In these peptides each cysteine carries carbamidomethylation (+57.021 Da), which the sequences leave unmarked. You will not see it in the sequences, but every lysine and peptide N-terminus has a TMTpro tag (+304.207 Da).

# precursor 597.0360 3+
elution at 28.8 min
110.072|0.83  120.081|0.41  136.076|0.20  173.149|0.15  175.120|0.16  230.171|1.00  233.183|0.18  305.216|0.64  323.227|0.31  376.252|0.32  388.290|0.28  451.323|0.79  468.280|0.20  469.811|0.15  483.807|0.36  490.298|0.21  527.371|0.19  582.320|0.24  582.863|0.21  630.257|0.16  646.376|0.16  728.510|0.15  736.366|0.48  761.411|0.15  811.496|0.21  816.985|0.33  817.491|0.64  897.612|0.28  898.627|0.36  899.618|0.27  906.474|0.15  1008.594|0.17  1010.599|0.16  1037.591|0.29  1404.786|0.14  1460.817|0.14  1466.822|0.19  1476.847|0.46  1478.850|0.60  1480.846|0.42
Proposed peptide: ANMDGLKK
Estimated confidence: 99%
Modifications: only the fixed ones
Calculated monoisotopic mass: 1788.0749 Da
Mass error: +6.3 ppm
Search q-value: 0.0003
Protein match: Signal recognition particle 14 kDa protein (Srp14, P16254)
Organism: Mus musculus
Observed mass: 1788.086 Da
Residues whose order the peaks leave open: M3-D4, G5-L6
Identified fragments:
y1+ 451.323
intact tag 305.216
b4+ 736.366
b1+ 376.252
b2+ 490.298
y4++ 527.371
b6+ 906.474

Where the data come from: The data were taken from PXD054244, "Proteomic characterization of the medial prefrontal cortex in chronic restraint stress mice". Derived from Mus musculus. Sample details: material: medial prefrontal cortex. Proteins were subjected to digestion with trypsin. Run on Orbitrap Fusion Lumos.